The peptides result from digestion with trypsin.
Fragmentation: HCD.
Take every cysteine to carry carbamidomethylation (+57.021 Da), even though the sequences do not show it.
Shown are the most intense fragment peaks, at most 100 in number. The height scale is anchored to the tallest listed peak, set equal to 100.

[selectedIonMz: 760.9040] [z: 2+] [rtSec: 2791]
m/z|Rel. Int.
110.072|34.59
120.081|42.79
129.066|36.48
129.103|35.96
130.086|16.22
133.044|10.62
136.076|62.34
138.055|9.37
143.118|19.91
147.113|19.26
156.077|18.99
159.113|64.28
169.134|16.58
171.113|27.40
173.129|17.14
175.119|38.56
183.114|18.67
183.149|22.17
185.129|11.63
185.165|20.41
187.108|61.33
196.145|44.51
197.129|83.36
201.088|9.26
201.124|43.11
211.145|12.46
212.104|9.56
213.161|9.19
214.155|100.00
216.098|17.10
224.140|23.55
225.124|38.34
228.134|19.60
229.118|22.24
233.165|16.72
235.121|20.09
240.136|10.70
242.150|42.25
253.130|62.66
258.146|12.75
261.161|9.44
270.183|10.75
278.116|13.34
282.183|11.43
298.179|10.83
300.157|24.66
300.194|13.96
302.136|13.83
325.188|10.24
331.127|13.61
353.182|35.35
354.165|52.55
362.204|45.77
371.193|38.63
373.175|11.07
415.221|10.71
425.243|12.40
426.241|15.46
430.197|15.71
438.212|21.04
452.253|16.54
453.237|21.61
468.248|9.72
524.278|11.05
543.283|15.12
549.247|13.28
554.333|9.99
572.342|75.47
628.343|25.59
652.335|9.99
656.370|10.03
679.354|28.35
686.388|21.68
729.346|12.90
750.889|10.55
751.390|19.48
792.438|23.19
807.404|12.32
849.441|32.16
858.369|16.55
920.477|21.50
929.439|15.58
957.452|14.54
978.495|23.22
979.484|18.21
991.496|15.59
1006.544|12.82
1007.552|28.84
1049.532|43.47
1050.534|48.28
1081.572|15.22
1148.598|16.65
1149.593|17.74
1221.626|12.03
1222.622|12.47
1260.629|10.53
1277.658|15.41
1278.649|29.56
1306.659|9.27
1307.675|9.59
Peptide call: SVLSGDAVILQGQPH
Confidence in the match: 0.75
Competing matches: anything else, probability 0.25
Observed mass: 1519.793 Da
Matched peaks:
mz,ion
110.072,imm(H)
156.077,y1
159.113,a2
187.108,b2
235.121,y2-H2O
253.130,y2
282.183,b3-H2O
300.194,b3
438.212,y4
549.247,y5-NH3
679.354,y6
792.438,y7
1221.626,y12
1222.622,y12 M+1